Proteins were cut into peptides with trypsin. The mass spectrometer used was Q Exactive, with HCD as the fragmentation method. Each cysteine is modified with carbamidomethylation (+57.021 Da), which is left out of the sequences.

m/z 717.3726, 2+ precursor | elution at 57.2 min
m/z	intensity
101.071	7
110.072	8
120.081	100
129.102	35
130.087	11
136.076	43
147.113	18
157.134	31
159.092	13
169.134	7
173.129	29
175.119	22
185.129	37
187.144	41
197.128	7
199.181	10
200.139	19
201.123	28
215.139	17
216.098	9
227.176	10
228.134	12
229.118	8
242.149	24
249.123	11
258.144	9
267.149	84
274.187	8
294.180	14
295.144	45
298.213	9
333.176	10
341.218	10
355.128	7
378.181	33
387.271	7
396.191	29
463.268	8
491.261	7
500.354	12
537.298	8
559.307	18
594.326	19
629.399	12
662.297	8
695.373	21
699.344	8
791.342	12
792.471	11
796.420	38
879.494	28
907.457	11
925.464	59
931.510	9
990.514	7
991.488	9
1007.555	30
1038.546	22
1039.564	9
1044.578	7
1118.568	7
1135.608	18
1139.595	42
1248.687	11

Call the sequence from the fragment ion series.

The precursor ion at m/z 717.3726 carries charge 2+, so its neutral mass is 1432.731 Da.

y ladder (C-terminus first), start = water + proton (19.018):
y1 147.113: +128.095 = K
y2 294.180: +147.067 = F
y(n) 537.298: +243.118 = possibly D + K, or G + W, or R + S (order not shown)
y(n) 594.326: +57.028 = G
y(n) 695.373: +101.047 = T
y(n) 796.420: +101.047 = T
y(n) 925.464: +129.044 = E
y(n) 1038.546: +113.082 = L/I
y(n) 1139.595: +101.049 = T
How far from the last y ion to MH+? 294.14 = possibly F + F

b ions read from the N-terminal end; the starting point is a proton (1.007):
b2 295.144: +294.137 = possibly F + F
b3 396.191: +101.047 = T

That gives <gap 294.137>TLETTG<gap 243.118>FK; these steps do not settle the rest. I and L are not distinguished.

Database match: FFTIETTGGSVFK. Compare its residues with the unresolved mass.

294.137: FF, 294.137 by calculation
243.118: GSV, 243.122 by calculation
Peptide mass: 1432.724 Da (calculated).

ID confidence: near certain
Fragment matches: y1 at 147.113; y2 at 294.180; y5 at 537.298; y6 at 594.326; y7 at 695.373; y8 at 796.420; y9 at 925.464; y10 at 1038.546; y11 at 1139.595; b2 at 295.144; b3 at 396.191; y1-H2O at 129.102; y1-NH3 at 130.087; y9-H2O at 907.457; b3-H2O at 378.181; b4-H2O at 491.261; a2 at 267.149; int(TI-CO) at 187.144; int(TI-H2O) at 197.128; int(TI) at 215.139; int(TGG) at 216.098; int(FT) at 249.123; imm(F) at 120.081